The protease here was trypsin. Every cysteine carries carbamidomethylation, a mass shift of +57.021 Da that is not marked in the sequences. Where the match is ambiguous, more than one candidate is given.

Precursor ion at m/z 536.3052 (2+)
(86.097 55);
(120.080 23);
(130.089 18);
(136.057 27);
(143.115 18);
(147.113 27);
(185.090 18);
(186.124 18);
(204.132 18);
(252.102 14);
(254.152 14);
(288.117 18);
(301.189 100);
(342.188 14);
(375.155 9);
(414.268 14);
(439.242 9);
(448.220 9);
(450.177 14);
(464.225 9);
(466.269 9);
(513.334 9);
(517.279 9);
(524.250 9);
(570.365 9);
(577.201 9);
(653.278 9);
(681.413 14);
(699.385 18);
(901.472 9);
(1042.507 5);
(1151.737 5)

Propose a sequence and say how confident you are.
{"GITTEGVLPGK": "high, 99%"}

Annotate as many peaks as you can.
mz,ion
86.10,immonium L/I
130.09,y1-17
143.12,a2
147.11,y1
186.12,y2-18
204.13,y2
254.15,b3-18
288.12,int. TEG
301.19,y3
414.27,y4
513.33,y5
570.37,y6
681.41,y7-18
699.39,y7
901.47,y9

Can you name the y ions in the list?
y1, y2, y3, y4, y5, y6, y7 and y9.

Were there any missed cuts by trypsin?
No.

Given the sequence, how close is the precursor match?
Error -1.2 ppm vs. calculated m/z 536.3059.

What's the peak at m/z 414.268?
m/z 414.268 is y4: the last 4 residues (LPGK), charge 1+.